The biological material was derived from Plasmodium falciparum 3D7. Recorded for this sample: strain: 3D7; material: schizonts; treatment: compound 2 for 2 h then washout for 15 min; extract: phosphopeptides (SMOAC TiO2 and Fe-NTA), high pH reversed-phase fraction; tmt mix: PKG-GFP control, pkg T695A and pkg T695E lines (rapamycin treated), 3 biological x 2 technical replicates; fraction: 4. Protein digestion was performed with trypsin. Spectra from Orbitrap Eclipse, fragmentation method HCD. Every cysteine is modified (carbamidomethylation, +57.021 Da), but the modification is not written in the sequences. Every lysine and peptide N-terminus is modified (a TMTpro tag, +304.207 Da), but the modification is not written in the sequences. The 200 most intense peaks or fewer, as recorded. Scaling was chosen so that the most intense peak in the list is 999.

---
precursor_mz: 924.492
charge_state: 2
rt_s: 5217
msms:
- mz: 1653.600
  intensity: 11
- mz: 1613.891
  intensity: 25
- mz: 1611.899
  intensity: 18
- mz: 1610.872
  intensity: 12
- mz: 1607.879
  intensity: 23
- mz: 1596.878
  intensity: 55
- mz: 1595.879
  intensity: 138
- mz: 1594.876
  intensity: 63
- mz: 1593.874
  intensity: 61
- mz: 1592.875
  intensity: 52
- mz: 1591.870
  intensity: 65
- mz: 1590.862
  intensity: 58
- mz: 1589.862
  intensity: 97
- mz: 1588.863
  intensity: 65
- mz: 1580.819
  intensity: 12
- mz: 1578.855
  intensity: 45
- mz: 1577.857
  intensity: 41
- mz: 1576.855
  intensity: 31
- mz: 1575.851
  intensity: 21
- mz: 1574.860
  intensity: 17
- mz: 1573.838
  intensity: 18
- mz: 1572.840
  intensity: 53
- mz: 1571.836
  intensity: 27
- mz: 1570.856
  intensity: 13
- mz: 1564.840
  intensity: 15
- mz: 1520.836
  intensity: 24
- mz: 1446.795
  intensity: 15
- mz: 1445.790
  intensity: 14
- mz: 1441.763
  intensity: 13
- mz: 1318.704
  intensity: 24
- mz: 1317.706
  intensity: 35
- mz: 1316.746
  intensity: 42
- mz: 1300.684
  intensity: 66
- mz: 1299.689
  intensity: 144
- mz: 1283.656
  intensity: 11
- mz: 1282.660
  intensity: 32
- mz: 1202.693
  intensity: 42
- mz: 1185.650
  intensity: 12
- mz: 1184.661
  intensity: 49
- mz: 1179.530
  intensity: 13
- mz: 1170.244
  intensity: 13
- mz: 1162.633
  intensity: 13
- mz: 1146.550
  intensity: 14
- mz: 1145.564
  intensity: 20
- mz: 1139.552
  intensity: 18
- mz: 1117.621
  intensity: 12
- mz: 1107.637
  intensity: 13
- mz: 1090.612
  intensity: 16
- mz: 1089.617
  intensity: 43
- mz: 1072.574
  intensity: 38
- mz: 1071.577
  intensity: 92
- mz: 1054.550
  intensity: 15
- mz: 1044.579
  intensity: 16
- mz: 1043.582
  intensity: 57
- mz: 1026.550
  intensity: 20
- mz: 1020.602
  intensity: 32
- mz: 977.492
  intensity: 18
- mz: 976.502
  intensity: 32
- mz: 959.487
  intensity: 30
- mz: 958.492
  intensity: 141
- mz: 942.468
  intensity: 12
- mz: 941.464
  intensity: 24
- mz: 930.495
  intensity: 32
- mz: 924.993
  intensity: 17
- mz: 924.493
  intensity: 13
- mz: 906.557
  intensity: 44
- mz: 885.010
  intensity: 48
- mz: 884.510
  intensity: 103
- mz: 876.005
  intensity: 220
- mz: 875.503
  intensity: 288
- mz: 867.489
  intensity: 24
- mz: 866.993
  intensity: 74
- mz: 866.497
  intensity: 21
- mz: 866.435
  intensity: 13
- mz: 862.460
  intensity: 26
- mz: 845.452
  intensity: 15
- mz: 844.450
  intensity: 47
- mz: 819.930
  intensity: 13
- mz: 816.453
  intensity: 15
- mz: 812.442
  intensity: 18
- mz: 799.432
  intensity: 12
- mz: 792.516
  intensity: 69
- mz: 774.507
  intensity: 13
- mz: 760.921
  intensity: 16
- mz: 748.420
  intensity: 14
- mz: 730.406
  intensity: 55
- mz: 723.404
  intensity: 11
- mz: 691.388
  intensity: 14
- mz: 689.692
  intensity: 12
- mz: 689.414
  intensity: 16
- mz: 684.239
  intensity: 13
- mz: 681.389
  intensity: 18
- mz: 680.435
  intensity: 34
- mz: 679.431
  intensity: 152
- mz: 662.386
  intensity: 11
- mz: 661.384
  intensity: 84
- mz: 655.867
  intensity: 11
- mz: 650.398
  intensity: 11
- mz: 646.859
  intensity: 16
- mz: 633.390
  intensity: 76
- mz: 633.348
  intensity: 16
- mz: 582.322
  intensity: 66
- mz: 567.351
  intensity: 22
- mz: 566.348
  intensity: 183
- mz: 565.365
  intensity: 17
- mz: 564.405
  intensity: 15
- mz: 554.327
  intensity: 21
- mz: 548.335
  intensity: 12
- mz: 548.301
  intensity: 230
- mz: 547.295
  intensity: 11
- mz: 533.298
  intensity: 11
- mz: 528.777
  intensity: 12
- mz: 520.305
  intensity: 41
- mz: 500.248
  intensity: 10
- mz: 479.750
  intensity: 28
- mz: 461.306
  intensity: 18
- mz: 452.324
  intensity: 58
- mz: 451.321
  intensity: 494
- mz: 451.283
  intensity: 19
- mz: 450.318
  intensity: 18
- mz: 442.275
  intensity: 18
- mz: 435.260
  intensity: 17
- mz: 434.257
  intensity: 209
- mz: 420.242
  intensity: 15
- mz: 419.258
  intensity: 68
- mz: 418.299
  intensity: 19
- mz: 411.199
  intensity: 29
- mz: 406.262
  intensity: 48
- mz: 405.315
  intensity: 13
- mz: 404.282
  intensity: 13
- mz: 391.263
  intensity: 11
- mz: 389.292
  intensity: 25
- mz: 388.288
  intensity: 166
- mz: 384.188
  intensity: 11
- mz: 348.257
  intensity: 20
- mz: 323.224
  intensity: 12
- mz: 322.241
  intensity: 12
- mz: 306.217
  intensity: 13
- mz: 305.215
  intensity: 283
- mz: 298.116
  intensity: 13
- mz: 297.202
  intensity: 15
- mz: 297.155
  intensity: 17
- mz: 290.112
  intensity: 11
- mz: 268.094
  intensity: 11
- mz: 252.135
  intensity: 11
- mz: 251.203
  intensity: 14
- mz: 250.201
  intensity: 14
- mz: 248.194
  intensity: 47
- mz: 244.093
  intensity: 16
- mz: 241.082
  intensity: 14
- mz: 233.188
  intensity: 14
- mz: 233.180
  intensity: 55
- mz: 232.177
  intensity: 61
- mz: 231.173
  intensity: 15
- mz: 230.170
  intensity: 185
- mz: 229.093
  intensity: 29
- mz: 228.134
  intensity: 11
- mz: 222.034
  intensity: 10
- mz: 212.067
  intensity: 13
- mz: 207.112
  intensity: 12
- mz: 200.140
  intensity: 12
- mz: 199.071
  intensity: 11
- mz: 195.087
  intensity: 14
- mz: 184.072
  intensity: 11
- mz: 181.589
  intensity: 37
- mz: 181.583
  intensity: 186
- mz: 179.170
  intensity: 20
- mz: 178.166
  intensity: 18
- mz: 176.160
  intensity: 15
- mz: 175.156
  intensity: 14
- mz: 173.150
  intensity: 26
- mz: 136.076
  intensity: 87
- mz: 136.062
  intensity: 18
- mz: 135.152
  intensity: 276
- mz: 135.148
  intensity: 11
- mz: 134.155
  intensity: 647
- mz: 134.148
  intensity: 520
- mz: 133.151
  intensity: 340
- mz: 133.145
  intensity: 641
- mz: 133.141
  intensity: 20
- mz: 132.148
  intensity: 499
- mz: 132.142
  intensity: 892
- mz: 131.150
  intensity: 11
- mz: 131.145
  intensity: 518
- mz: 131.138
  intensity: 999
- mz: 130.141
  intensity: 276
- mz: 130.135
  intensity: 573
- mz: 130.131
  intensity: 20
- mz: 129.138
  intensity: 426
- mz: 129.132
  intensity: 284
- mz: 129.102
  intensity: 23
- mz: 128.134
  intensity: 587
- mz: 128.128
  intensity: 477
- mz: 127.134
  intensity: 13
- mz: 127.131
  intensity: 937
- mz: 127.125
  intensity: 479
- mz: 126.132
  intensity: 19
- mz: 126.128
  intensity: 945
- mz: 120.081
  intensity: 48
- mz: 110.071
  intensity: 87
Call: ENIS(ph)NNILDK - 99%
Modified residues: phosphorylation on S4
Formula: C64[13C]14H133N16[15N]4O28P
Source protein: CCAAT-box DNA binding protein subunit B (PF3D7_0829000, Q8IBC1)
Protein's organism: Plasmodium falciparum
Ion assignments:
131.138	tag reporter
126.128	tag reporter
127.131	tag reporter
132.142	tag reporter
134.155	tag reporter
133.145	tag reporter
128.134	tag reporter
130.135	tag reporter
134.148	tag reporter
131.145	tag reporter
132.148	tag reporter
451.321	y1
127.125	tag reporter
128.128	tag reporter
129.138	tag reporter
133.151	tag reporter
875.503	p-H3PO4++
129.132	tag reporter
305.215	cleaved tag
130.141	tag reporter
135.152	tag reporter
548.301	b2
876.005	p-H3PO4++ iso1
434.257	b1
566.348	y2
679.431	y3
1299.689	b9-H3PO4
958.492	b6-H3PO4
1071.577	b7-H3PO4
661.384	b3
633.390	a3
792.516	y4
1300.684	b9-H3PO4 iso1
452.324	y1 iso1
730.406	b4-H3PO4
1184.661	b8-H3PO4
406.262	a1
844.450	b5-H3PO4
906.557	y5
1089.617	y7-H3PO4
1316.746	y9-H3PO4
520.305	a2
1072.574	b7-H3PO4 iso1
680.435	y3 iso1
1020.602	y6
959.487	b6-H3PO4 iso1
229.093	NN internal
567.351	y2 iso1
130.131	tag reporter
133.141	tag reporter
126.132	tag reporter
924.993	p++ iso1
435.260	b1 iso1
1090.612	y7-H3PO4 iso1
845.452	b5-H3PO4 iso1
127.134	tag reporter
924.493	p++
774.507	y4-H2O
306.217	cleaved tag iso1
548.335	y2-H2O
200.140	NI-CO internal
131.150	tag reporter
135.148	tag reporter
228.134	NI internal
662.386	b3 iso1